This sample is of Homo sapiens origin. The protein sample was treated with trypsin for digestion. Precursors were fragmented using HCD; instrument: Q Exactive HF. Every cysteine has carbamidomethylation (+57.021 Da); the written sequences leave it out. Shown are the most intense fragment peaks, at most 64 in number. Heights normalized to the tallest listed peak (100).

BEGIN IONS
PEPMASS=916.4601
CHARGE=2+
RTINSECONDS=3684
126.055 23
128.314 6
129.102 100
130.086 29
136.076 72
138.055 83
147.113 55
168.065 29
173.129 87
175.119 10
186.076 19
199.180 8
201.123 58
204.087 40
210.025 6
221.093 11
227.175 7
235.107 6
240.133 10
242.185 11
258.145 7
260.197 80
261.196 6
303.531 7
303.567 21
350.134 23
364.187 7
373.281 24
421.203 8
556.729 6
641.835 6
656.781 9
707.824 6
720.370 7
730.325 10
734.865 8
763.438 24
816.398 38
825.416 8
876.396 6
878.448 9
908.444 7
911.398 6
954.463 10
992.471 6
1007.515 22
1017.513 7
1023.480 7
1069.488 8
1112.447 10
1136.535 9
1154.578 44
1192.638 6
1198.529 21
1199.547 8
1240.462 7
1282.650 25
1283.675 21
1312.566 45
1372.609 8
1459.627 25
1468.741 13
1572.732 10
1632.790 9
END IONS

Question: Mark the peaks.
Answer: 147.113: y1 +K; 260.197: y2 +L; 373.281: y3 +I; 763.438: y6 +ENF; 878.448: y7 +D; 1007.515: y8 +E; 1154.578: y9 +F; 1282.650: y10 +K; 641.835: y10 2+; 1468.741: y12 +GE; 734.865: y12 2+; 816.398: y13 2+ +Y; 201.123: b2 +SI; 364.187: b3 +Y; 421.203: b4 +G; 825.416: b7 +EKF; 954.463: b8 +E; 1069.488: b9 +D; 1198.529: b10 +E; 1312.566: b11 +N; 656.781: b11 2+; 1459.627: b12 +F; 730.325: b12 2+; 1572.732: b13 +I; 129.102: y1-H2O; 130.086: y1-NH3; 242.185: y2-H2O; 173.129: a2; 199.180: int(IL-CO); 221.093: int(YG); 227.175: int(IL); 240.133: int(EK-H2O); 258.145: int(EK); 350.134: int(YGE); 136.076: imm(Y)

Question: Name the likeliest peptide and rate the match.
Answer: SIYGEKFEDENFILK
Chance of being right: 0.99
Lower-ranked matches: nothing close

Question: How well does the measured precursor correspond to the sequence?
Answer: +0.9 ppm, based on a calculated m/z of 916.4593.

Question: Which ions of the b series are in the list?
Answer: b2, b3, b4, b7, b8, b9, b10, b11, b12 and b13.